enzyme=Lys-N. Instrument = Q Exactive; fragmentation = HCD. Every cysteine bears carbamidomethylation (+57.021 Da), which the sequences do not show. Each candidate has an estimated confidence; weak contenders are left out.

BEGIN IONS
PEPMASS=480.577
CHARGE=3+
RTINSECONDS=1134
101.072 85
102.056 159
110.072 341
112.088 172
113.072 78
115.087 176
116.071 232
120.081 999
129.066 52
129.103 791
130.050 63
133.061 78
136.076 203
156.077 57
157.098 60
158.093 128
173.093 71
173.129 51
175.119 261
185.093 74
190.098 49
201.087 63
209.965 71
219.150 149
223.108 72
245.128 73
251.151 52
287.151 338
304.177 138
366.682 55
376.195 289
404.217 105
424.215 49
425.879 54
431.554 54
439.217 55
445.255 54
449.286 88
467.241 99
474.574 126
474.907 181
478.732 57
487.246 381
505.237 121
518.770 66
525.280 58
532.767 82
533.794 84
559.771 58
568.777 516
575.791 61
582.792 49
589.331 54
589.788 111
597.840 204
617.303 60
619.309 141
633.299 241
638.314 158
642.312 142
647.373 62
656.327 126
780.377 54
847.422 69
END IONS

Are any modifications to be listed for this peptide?
No reportable modification.

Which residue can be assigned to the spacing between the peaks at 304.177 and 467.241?
A gap of 163.064 fits tyrosine (Y), residue mass 163.063.

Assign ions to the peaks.
int. GA-28 at 101.07, imm. E at 102.06, imm. R-17 at 112.09, imm. F at 120.08, int. GA at 129.07, imm. Y at 136.08, int. PS-28 at 157.10, y1-17 at 158.09, int. AE-28 at 173.09, y1 at 175.12, int. PS at 185.09, int. AE at 201.09, y2-17 at 245.13, b2-17 at 287.15, b2 at 304.18, y4 at 376.20, b6^2+ at 404.22, b7-17^2+ at 424.22, y12^3+ at 431.55, b3 at 467.24, prec-18^3+ at 474.57, prec-17^3+ at 474.91, y10-17^2+ at 478.73, y10^2+ at 487.25, y5 at 505.24, b9^2+ at 532.77, y11-18^2+ at 559.77, y11^2+ at 568.78, b11^2+ at 589.79, y7 at 633.30, y12-17^2+ at 638.31, b7-17 at 847.42

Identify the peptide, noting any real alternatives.
FRYPSRGAEGGSR, 0.99